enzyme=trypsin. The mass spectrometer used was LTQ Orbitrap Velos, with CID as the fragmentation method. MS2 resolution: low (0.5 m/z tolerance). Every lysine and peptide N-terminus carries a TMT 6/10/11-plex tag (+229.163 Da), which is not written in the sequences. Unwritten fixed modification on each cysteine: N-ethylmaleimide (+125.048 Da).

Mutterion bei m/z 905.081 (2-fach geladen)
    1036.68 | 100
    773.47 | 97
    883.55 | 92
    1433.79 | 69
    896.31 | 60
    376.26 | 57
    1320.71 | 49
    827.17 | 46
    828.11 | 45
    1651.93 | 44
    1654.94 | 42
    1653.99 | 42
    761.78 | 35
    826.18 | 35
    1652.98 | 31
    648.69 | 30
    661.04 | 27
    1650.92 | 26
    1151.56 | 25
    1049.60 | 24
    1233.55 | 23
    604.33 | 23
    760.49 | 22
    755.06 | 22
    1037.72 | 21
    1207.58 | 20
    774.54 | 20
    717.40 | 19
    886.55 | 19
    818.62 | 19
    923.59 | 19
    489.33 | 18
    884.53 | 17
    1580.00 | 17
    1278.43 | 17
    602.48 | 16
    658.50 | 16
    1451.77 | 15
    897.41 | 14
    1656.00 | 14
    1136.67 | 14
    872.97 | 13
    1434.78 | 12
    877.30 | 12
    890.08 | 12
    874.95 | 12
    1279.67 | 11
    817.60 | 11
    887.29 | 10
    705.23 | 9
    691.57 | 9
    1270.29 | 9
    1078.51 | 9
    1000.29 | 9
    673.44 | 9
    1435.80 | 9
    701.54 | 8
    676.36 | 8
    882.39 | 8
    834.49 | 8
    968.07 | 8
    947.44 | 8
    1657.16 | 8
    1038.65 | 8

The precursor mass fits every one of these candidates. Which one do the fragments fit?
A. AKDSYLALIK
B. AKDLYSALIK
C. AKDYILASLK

Answer: B
The b and y ion matches total 16 for A, 20 for B and 14 for C.

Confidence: 0.99
Fragment assignments: 1036.68 (y7); 773.47 (b3); 1433.79 (b9); 896.31 (parent-H2O++); 376.26 (y1); 1320.71 (b8); 661.04 (b8++); 1151.56 (y8); 1049.60 (b5); 604.33 (b7++); 760.49 (y5); 755.06 (y9++); 1037.72 (y7 13C); 1207.58 (b7); 774.54 (b3 13C); 717.40 (b9++); 886.55 (b4); 923.59 (y6); 489.33 (y2); 602.48 (y3); 658.50 (b2); 1136.67 (b6); 1434.78 (b9 13C); 673.44 (y4)